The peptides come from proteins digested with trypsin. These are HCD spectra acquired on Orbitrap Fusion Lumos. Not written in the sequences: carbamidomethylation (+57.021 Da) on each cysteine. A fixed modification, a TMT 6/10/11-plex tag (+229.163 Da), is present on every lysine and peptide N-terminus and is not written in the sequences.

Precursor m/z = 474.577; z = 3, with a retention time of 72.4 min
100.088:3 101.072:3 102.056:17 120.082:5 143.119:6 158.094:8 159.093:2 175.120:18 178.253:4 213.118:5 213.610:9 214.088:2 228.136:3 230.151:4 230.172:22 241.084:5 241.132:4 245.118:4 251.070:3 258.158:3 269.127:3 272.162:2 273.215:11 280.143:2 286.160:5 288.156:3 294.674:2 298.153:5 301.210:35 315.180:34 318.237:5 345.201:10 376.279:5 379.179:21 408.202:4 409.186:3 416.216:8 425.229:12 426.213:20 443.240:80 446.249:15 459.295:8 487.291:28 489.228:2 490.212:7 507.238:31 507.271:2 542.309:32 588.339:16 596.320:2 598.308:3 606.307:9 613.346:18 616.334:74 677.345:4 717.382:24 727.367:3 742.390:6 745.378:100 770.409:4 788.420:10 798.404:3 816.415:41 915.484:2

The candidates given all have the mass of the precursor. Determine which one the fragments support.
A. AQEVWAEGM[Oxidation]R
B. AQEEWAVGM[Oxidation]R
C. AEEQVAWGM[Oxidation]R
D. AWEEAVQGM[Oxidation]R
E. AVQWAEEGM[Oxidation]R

(D)

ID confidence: 0.99
Peak annotations: Q immonium (101.07); E immonium (102.06); y1-NH3 (158.09); W immonium (159.09); y1 (175.12); int VQ (228.14); whole tag (230.17); y2-CH4SO (258.16); a1 (273.22); b1 (301.21); y3-CH4SO (315.18); y3 (379.18); y4-CH4SO (443.24); a2 (459.30); b2 (487.29); y4-H2O (489.23); y4-NH3 (490.21); y4 (507.24); y5-CH4SO (542.31); a3 (588.34); y5 (606.31); y6-CH4SO (613.35); b3 (616.33); y6 (677.35); a4 (717.38); b4-H2O (727.37); y7-CH4SO (742.39); b4 (745.38); a5 (788.42); b5-H2O (798.40); b5 (816.42); b6 (915.48)